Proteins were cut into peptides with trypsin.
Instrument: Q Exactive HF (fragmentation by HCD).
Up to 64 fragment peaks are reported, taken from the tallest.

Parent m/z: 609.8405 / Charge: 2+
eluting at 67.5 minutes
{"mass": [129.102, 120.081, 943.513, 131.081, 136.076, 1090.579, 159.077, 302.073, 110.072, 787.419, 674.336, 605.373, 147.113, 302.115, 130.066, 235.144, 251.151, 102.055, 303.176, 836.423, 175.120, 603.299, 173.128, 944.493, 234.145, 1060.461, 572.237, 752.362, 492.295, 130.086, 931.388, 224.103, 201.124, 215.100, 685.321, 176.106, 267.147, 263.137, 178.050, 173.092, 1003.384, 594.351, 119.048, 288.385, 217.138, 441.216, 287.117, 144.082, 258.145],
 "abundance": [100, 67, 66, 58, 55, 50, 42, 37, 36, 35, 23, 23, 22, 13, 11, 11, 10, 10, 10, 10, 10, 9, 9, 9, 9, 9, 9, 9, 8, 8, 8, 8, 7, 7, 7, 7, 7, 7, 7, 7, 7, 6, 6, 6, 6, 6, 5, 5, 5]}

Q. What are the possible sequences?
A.
1. KFGVLANWQR (99%)

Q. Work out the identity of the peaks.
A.
  120.081 immonium F
  943.513 y8
  1090.579 y9
  787.419 y6
  674.336 y5
  303.176 y2
  175.120 y1
  603.299 y4

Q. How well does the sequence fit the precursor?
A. Error -0.4 ppm vs. calculated m/z 609.8407.